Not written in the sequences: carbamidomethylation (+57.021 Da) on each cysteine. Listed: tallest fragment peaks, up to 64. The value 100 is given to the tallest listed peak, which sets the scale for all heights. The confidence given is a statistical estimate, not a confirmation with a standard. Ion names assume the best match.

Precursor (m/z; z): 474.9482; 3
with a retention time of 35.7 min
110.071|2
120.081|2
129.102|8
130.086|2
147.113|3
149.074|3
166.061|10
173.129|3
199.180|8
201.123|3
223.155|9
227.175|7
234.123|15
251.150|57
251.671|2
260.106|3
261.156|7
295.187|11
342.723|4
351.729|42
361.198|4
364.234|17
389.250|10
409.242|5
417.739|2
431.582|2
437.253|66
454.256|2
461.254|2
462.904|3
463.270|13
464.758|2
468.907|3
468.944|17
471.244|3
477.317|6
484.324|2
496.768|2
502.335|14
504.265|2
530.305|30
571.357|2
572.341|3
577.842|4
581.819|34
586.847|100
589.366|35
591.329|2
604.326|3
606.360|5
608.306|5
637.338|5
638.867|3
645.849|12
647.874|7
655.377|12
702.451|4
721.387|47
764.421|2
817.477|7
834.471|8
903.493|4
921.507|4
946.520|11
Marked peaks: 147.113 -> y1, 261.156 -> y2, 389.250 -> y3, 502.335 -> y4, 251.671 -> y4^2, 589.366 -> y5, 295.187 -> y5^2, 702.451 -> y6, 351.729 -> y6^2, 817.477 -> y7, 409.242 -> y7^2, 946.520 -> y8, 530.305 -> y9^2, 586.847 -> y10^2, 655.377 -> y11^2, 437.253 -> y11^3, 251.150 -> b2, 364.234 -> b3, 477.317 -> b4, 606.360 -> b5, 721.387 -> b6, 361.198 -> b6^2, 834.471 -> b7, 417.739 -> b7^2, 921.507 -> b8, 461.254 -> b8^2, 638.867 -> b11^2, 129.102 -> y1-H2O, 130.086 -> y1-NH3, 484.324 -> y4-H2O, 571.357 -> y5-H2O, 572.341 -> y5-NH3, 342.723 -> y6-H2O^2, 464.758 -> y8-H2O^2, 577.842 -> y10-H2O^2, 903.493 -> b8-H2O, 223.155 -> a2, 468.944 -> precursor-H2O^3, 173.129 -> int. LS-CO, 199.180 -> int. LL-CO, 201.123 -> int. LS, 227.175 -> int. LL, 471.244 -> int. LLED, 110.071 -> Imm-H
Best hit: LHLLEDLSIKNK
Estimated confidence: 99%
Modified residues: none
Calculated monoisotopic mass: 1421.8242 Da
Matched intensity: 82%
Cleavages seen: 11 of 11
Precursor neutral mass: 1421.823 Da

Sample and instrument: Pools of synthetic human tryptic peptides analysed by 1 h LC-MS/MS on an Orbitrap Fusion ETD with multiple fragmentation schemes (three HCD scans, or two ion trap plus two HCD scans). Sample conditions: run type: standard. Fragmentation method: HCD. No biological sample was used; the peptides were synthesised.